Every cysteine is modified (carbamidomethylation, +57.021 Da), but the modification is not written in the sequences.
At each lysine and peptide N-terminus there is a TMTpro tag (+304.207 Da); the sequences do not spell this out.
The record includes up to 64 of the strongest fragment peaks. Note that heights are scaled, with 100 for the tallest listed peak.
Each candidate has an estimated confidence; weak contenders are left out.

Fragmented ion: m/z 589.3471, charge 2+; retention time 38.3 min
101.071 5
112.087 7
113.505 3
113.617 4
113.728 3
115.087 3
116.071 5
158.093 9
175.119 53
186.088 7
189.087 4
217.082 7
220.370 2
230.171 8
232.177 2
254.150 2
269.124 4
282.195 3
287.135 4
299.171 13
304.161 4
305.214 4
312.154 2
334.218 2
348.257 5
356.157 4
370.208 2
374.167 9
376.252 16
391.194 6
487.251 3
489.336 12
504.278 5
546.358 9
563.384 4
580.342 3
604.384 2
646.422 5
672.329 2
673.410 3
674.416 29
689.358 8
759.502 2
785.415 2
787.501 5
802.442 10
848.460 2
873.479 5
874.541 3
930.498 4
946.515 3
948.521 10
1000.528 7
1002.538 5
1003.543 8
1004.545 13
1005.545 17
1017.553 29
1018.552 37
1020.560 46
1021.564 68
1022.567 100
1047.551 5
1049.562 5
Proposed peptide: ALGQISER
Reliability: 99%
Monoisotopic mass: 1176.6787 Da; Neutral mass: 1176.680 Da; Order taken from the database: none
Fragment annotation:
101.071: imm. Q
112.087: imm. R-NH3
158.093: y1-NH3
175.119: y1
287.135: y2-NH3
299.171: internal LGQ
304.161: y2
305.214: tag ion
348.257: a1
374.167: y3-NH3
376.252: b1
391.194: y3
487.251: y4-NH3
489.336: b2
504.278: y4
546.358: b3
580.342: prec-H2O^2
646.422: a4
672.329: y6-NH3
674.416: b4
689.358: y6
759.502: a5
785.415: y7-NH3
787.501: b5
802.442: y7

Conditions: Species: Arabidopsis thaliana. The sample: material: seedlings; medium: MS solid medium. The protease here was trypsin. Instrument: Q Exactive HF, HCD.